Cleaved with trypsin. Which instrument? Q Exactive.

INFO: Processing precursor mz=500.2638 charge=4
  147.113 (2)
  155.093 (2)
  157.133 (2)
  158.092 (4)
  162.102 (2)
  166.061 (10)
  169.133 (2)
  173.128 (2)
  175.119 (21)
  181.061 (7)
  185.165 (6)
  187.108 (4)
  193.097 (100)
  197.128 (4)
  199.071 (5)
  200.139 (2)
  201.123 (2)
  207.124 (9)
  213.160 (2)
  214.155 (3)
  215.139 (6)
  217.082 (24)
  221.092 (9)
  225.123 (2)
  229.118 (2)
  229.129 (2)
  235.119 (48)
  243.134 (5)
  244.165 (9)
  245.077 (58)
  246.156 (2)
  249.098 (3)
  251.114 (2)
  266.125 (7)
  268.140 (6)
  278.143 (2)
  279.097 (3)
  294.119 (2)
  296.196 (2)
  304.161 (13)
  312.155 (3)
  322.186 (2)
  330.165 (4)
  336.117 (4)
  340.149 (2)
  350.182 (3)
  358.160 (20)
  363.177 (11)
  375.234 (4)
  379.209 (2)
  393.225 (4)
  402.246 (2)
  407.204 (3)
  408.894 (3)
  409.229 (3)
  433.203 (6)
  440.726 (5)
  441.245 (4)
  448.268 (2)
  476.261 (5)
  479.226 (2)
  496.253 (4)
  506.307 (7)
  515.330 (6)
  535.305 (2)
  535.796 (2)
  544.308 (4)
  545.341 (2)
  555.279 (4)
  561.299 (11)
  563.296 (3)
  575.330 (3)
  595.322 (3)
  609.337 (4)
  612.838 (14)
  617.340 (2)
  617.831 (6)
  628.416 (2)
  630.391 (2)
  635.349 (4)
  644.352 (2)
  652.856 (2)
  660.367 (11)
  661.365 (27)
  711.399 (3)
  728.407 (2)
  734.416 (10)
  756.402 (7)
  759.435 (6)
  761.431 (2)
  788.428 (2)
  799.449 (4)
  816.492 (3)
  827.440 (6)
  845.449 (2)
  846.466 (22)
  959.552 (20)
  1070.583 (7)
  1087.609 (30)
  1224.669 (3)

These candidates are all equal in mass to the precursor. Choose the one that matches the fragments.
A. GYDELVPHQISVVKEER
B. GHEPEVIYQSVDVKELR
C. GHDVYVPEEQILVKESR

A = GYDELVPHQISVVKEER. Matches among the b and y ions: 17 for A, 3 for B and 2 for C.

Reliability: 99%
What each peak is:
- y1-NH3, 158.092
- int(VP-CO), 169.133
- int(IS-CO), 173.128
- y1, 175.119
- int(LV-CO), 185.165
- int(SV), 187.108
- a2, 193.097
- int(VP), 197.128
- int(IS), 201.123
- int(PH-CO), 207.124
- int(LV), 213.160
- int(EL-CO), 215.139
- int(DE-CO), 217.082
- b2, 221.092
- int(EL-H2O), 225.123
- int(PH), 235.119
- int(EL), 243.134
- int(DE), 245.077
- int(HQ), 266.125
- int(YD), 279.097
- y2, 304.161
- b3, 336.117
- int(DEL-H2O), 340.149
- int(DEL), 358.160
- int(PHQ), 363.177
- int(HQI), 379.209
- y10+++, 408.894
- y10+++ 13C, 409.229
- y3, 433.203
- y11+++, 441.245
- int(PHQI), 476.261
- y9-H2O++, 535.305
- y9-NH3++, 535.796
- y9++, 544.308
- y4, 561.299
- int(PHQIS), 563.296
- y10++, 612.838
- y11-NH3++, 652.856
- y5, 660.367
- y11++, 661.365
- y6, 759.435
- y7, 846.466
- y8, 959.552
- y9-NH3, 1070.583
- y9, 1087.609
- y10, 1224.669